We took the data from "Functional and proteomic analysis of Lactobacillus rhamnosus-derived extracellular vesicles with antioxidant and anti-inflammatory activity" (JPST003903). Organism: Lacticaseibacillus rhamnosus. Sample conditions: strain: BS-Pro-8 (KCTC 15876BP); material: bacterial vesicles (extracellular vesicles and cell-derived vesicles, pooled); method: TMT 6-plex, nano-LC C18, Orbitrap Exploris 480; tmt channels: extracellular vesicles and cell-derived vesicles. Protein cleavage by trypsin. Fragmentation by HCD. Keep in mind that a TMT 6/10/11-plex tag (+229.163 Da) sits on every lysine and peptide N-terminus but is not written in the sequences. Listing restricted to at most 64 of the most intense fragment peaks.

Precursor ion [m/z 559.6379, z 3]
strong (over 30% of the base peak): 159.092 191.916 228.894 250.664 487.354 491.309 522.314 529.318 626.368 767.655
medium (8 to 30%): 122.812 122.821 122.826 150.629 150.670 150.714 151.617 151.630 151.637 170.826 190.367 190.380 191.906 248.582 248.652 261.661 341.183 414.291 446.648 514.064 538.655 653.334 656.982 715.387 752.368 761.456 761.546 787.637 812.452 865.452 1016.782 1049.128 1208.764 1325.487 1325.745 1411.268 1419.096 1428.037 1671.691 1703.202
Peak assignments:
- 522.31: y4
- 261.66: y4++
- 752.37: y6 +DD
- 865.45: y7 +L
- 414.29: b2 +AL
- 529.32: b3 +D
- 626.37: b4 +P
- 812.45: b5 +W
- 159.09: W immonium
Peptide: ALDPWLDDPHLR
Estimated probability: 99%
Chemical formula: C74[13C]4H118N19[15N]O21 | Mass error: +2.0 ppm | Cleavages seen: 6 of 11 | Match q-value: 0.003 | Precursor neutral mass: 1675.892 Da | Stretches of unproven order: A1-L2, P9-R12